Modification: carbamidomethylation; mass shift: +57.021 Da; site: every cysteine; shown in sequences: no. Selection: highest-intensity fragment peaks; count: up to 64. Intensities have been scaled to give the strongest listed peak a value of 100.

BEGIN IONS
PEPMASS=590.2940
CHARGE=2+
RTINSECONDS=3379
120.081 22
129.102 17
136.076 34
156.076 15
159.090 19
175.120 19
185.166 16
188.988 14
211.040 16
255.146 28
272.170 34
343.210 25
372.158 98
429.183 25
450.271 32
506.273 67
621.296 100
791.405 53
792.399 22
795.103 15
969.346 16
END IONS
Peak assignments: y1 at 175.120, y2 at 272.170, y3 at 343.210, y4 at 506.273, y5 at 621.296, y7 at 791.405, y2-NH3 at 255.146, b3-NH3 at 372.158, b4-NH3 at 429.183, imm. Y at 136.076
Peptide: QIM[+15.9949]GIDYAPR
Reliability: 0.99
Mods: oxidation on M3 | Neutral mass: 1178.573 Da | Specificity: one end was not made by the enzyme

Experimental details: Digestion: trypsin. Spectra were acquired on Q Exactive HF.